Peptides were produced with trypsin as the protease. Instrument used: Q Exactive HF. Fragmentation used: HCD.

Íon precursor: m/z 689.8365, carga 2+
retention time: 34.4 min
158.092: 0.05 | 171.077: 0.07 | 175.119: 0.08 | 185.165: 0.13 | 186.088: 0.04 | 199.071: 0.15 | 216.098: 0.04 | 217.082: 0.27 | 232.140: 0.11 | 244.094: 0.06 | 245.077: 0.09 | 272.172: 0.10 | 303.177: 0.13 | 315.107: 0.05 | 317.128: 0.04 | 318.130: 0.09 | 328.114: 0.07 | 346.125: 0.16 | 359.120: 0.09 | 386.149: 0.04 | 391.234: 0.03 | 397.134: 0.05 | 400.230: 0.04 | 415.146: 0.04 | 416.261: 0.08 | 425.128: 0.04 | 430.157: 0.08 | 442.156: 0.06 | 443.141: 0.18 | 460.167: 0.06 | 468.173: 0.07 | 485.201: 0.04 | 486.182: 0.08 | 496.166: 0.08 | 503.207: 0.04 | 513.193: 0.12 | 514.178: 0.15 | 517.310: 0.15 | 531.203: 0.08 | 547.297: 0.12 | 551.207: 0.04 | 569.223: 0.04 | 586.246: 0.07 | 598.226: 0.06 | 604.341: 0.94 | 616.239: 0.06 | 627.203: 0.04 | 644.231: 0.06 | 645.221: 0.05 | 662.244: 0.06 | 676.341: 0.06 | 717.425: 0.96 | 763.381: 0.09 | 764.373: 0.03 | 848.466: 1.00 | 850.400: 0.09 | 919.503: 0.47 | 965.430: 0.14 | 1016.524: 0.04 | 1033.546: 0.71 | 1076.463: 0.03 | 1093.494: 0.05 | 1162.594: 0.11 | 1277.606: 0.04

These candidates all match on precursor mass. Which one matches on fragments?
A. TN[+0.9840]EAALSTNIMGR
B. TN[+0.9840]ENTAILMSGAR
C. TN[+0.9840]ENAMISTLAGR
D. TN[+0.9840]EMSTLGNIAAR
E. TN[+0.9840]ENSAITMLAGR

Candidate C. For the b and y ions, the match counts are 7 for A, 9 for B, 17 for C, 6 for D and 12 for E.

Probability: 0.99
Fragment assignments: {"y(8)": 848.466, "y(7)": 717.425, "y(6)": 604.341, "y(10)": 1033.546, "y(9)": 919.503, "b(2)": 217.082, "b(4)-NH3": 443.141, "b(3)": 346.125, "b(2)-H2O": 199.071, "y(5)": 517.310, "b(5)-NH3": 514.178, "y(3)": 303.177, "b(5)-H2O": 513.193, "y(11)": 1162.594, "y(2)": 232.140, "a(3)": 318.130, "int N[+0.9840]E": 245.077, "int N[+0.9840]EN": 359.120, "y(4)": 416.261, "b(5)": 531.203, "y(1)": 175.119, "int N[+0.9840]ENA": 430.157, "b(3)-H2O": 328.114, "b(4)": 460.167, "b(6)": 662.244, "b(6)-H2O": 644.231, "b(4)-H2O": 442.156, "int EN": 244.094, "y(1)-NH3": 158.092, "b(6)-NH3": 645.221, "y(12)": 1277.606, "int NA": 186.088, "int NAM": 317.128, "int EN-CO": 216.098, "a(5)": 503.207, "y(10)-NH3": 1016.524}